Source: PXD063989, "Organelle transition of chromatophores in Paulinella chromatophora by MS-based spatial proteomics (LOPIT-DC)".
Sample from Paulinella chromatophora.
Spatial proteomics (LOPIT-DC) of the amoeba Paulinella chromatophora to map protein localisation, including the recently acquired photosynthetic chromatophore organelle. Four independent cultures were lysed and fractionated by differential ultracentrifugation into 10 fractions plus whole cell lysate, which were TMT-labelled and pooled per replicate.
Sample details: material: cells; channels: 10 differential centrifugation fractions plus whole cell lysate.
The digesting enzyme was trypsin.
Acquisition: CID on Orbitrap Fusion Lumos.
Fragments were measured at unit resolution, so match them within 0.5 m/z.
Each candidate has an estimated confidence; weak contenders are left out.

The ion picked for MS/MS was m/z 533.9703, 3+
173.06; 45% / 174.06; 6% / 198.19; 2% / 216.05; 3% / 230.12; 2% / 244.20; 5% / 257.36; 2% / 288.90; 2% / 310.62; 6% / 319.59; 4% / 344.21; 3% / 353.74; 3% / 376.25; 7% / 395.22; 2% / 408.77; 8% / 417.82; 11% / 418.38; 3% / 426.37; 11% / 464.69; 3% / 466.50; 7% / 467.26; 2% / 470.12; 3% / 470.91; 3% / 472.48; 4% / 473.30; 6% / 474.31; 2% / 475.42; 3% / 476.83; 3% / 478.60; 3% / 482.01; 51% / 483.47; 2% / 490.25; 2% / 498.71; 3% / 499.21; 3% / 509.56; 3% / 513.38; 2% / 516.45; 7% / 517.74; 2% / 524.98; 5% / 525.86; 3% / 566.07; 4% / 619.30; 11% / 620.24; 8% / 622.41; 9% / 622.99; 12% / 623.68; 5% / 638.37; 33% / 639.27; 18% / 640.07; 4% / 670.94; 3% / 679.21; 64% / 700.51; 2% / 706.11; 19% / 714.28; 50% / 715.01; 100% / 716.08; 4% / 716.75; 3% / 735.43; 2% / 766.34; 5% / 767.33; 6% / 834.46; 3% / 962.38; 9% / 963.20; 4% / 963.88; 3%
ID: [TMT6plex]-ELFSQQPALIAPG (0.99)
Molecular formula: C71[13C]4H119N16[15N]O21 | Monoisotopic mass: 1598.8871 Da | Mass error: +1.2 ppm | Share of listed intensity explained: 51% | Bond coverage: 7 of 12 | Neutral mass: 1598.889 Da | Order taken from the database: E1-F3, S4-Q5, P7-A8, P12-G13
Ions assigned: 173.06 (y2), 244.20 (y3), 417.82 (b5 2+), 470.12 (y5), 482.01 (b6 2+), 619.30 (b3), 622.41 (b9 2+), 638.37 (y7), 639.27 (y7 iso1), 679.21 (b10 2+), 714.28 (b11 2+), 766.34 (y8), 834.46 (b5), 962.38 (b6), 963.20 (b6 iso1)